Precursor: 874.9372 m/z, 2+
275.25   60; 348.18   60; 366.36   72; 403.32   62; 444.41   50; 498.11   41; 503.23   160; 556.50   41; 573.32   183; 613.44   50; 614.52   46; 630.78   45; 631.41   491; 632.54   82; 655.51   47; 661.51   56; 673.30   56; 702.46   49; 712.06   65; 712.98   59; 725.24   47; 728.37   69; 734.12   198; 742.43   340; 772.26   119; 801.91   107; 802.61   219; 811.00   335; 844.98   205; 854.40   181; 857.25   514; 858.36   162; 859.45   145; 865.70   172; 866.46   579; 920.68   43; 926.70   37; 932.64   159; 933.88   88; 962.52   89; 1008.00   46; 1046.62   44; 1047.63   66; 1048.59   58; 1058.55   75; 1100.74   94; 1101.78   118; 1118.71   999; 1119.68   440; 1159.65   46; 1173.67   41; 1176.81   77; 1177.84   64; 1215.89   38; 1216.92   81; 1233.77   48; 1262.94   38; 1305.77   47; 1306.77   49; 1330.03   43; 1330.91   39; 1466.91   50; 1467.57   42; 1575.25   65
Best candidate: KHHLDGETEEERIR
Estimated confidence: 99%
Calculated monoisotopic mass: 1747.8602 Da
Share of listed intensity explained: 49%
Backbone bonds with an ion: 9 of 13
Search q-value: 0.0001
Precursor neutral mass: 1747.860 Da
Order taken from the database: G6-E7, T8-E9, R12-R14
Peaks accounted for: b3 at 403.32, y3 at 444.41, y4-NH3 at 556.50, y4 at 573.32, b5-H2O at 613.44, b5 at 631.41, b5 M+1 at 632.54, y5 at 702.46, y12++ at 742.43, y13-H2O++ at 801.91, y13++ at 811.00, parent-H2O++ at 865.70, y7 at 932.64, b9 at 1047.63, y9-H2O at 1100.74, y9 at 1118.71, y9 M+1 at 1119.68, b10-NH3 at 1159.65, b10 at 1176.81, b10 M+1 at 1177.84, y10 at 1233.77, b11 at 1305.77, y12-NH3 at 1466.91

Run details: Digestion of the proteins employed trypsin. Fragment tolerance: 0.5 m/z.